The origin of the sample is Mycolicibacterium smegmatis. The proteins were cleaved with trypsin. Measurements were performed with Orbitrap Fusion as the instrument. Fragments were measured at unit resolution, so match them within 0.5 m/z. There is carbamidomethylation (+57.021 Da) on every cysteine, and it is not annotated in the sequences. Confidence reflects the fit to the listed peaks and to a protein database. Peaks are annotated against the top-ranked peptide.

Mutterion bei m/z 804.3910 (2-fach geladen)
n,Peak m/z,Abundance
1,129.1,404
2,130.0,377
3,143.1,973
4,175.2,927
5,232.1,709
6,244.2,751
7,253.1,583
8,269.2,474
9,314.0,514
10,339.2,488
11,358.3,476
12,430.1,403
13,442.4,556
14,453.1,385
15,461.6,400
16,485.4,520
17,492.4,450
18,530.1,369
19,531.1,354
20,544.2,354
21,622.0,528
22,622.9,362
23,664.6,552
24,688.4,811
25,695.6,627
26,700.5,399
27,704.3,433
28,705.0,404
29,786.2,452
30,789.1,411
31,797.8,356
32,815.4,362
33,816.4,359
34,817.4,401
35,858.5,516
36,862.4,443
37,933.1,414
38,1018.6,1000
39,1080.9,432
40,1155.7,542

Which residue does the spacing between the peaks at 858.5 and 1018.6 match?
The difference is 160.1, which corresponds to cysteine (C) with carbamidomethylation, residue mass 160.0.

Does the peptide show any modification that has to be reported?
No, none to report.

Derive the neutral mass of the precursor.
Subtract 1.00728 from the m/z and multiply the result by 2: 1606.767 Da.

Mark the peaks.
y1 at 175.2, y4 at 492.4, y6 at 688.4, y8 at 858.5, y8++ at 430.1, y9 at 1018.6, y10 at 1155.7, b4 at 453.1

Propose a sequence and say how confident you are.
1. EAHDHCGLPVAVFR [99%]